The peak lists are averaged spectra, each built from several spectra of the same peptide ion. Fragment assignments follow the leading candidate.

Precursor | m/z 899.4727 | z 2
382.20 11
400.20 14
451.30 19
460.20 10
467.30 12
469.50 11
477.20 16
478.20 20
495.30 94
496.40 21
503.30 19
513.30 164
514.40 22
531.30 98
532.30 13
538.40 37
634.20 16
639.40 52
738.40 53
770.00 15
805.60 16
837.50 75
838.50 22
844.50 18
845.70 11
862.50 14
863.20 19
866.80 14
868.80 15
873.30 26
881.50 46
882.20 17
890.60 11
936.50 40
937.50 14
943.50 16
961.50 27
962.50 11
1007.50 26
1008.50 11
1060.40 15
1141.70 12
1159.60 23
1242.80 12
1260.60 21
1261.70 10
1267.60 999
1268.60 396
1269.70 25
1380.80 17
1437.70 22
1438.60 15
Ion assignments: y4 = 538.40 | y5 +T = 639.40 | y6 +V = 738.40 | y7 +V = 837.50 | y8 +V = 936.50 | y9 +A = 1007.50 | y11 +PY = 1267.60 | y13 +GI = 1437.70 | b6 = 531.30 | b10 = 961.50 | b12 +VV = 1159.60 | b13 +T = 1260.60 | y9-H2O(2+) = 495.30 | b6-H2O = 513.30 | b6-H2O M+1 = 514.40 | b6 M+1 = 532.30 | y7 M+1 = 838.50 | y8 M+1 = 937.50 | b10 M+1 = 962.50 | y9 M+1 = 1008.50 | b13 M+1 = 1261.70 | y11 M+1 = 1268.60 | y13 M+1 = 1438.60
Assignment: TSATGIPYAVVVTSFER - 99%
Mods: none
Bond coverage: 8 of 16
Residues the ladder does not order: T1-T4, G5-I6, P7-Y8, S14-R17

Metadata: Origin (species): Schizosaccharomyces pombe. Fragment ions were generated by CID. Fragment masses are of low resolution, good to about 0.5 m/z.